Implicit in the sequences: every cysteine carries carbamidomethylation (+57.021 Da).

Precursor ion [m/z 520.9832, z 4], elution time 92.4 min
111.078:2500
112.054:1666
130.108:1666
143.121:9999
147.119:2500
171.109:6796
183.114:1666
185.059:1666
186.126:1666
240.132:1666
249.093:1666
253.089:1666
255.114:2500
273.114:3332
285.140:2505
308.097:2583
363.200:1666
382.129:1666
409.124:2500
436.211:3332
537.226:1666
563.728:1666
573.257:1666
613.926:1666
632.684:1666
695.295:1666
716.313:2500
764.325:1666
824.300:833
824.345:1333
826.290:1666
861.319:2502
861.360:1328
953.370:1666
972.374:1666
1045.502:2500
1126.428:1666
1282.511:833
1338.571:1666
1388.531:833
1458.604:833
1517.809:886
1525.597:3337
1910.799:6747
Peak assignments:
a2+: 143.121
b2+: 171.109
internal-ASN: 273.114
y8++: 563.728
y4+: 573.257
y14+++: 613.926
y6+: 861.319
y7-NH3+: 972.374
y8+: 1126.428
y10+: 1388.531
y11+: 1525.597
y15+: 1910.799
Proposed sequence: AVASNLHFDHQCQHCEK
Certainty: 0.90
Theoretical neutral mass: 2079.9003 Da | Mass error: +1.6 ppm | Cleavages seen: 7 of 16 | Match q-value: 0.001 | Measured neutral mass: 2079.904 Da

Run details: The biological material was derived from Arabidopsis thaliana. Proteolysis: trypsin. The peptides were measured on TripleTOF 5600.